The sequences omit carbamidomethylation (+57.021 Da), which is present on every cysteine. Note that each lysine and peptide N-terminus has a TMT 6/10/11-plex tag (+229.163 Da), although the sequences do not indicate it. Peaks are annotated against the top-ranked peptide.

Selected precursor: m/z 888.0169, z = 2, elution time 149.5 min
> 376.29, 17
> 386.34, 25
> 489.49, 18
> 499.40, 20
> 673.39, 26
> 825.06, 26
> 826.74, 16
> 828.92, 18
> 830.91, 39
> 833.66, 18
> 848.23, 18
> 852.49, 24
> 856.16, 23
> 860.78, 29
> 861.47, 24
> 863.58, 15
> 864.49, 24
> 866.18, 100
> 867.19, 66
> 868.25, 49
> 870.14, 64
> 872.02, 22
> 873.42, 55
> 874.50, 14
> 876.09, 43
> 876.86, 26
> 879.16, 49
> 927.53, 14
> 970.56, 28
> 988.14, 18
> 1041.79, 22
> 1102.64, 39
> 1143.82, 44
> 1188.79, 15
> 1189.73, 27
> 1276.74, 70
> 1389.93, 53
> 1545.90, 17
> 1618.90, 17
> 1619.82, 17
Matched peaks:
1102.64  y10
1189.73  y11 +S
1276.74  y12 +S
1389.93  y13 +L
386.34  b2 +GV
499.40  b3 +L
673.39  b5 +SS
970.56  b8 +PSL
1041.79  b9 +A
1188.79  b10 +F
879.16  parent-H2O 2+
Assignment: GVLSSPSLAFTTPIR (confidence 99%)
Precursor mass error: +0.0 ppm
Protein match: Nucleoporin NUP35 (Nup35, Q8R4R6)
Location: 254-268
Precursor neutral mass: 1774.019 Da
Residues whose order the peaks leave open: G1-V2, P6-L8, T11-R15

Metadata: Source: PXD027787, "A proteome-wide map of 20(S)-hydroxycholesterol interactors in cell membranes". The sample was obtained from Mus musculus. A biotinylated, photoreactive chemoproteomics probe mimicking the osteogenic oxysterol 20(S)-hydroxycholesterol was used to map its protein interactors in membranes of living mouse fibroblasts. Probe pulldowns with competition by 20(S)-hydroxycholesterol and related sterols were quantified by TMT multiplexing or label-free analysis. The sample: strain: NIH3T3; material: cell lysate; extract: biotinylated 20(S)-hydroxycholesterol probe pulldown; method: TMT6plex labelling, real-time search. The protein sample was treated with trypsin for digestion. Note that fragmentation was by CID. Fragment masses are of low resolution, good to about 0.5 m/z.